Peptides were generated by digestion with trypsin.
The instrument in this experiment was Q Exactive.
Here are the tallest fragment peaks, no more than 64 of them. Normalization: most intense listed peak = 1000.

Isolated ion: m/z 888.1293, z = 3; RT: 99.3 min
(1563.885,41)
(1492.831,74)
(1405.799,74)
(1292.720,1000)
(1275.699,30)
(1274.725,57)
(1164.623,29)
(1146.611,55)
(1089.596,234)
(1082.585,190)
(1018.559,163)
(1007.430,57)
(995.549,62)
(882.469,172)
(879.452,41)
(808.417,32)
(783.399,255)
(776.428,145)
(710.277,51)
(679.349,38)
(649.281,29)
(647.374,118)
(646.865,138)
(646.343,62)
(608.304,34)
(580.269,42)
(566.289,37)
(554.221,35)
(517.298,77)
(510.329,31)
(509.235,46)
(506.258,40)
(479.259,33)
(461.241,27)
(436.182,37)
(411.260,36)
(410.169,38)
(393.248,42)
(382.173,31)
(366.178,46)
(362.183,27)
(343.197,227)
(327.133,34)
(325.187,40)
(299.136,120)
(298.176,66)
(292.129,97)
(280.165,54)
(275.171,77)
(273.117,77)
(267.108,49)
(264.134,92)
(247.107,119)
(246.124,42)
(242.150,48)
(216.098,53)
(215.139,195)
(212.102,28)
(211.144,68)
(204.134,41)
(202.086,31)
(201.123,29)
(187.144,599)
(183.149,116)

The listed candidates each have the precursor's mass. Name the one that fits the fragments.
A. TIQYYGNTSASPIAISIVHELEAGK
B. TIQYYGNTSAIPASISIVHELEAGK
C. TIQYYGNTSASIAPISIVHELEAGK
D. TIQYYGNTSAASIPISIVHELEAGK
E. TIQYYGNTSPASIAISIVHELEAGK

TIQYYGNTSAASIPISIVHELEAGK (D). Matched b and y ions stand at 12 for A, 12 for B, 14 for C, 16 for D and 11 for E.

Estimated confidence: confident, 99%
Peaks accounted for: 183.149 internal IP-CO, 187.144 a2, 201.123 internal SI, 204.134 y2, 211.144 internal IP, 215.139 b2, 216.098 internal NT, 242.150 internal IQ, 264.134 internal QY-CO, 267.108 internal HE, 273.117 internal GNT, 275.171 y3, 280.165 internal SIP-H2O, 292.129 internal QY, 298.176 internal SIP, 299.136 internal YY-CO, 325.187 b3-H2O, 327.133 internal YY, 343.197 b3, 366.178 internal VHE, 411.260 internal SIPI, 436.182 internal YGNT, 479.259 internal IVHE, 506.258 b4, 509.235 internal HELE, 510.329 internal PISIV, 517.298 y5, 646.343 y6, 646.865 y12(2+), 783.399 y7, 882.469 y8, 995.549 y9, 1082.585 y10, 1275.699 y12-NH3, 1292.720 y12, 1405.799 y13, 1492.831 y14, 1563.885 y15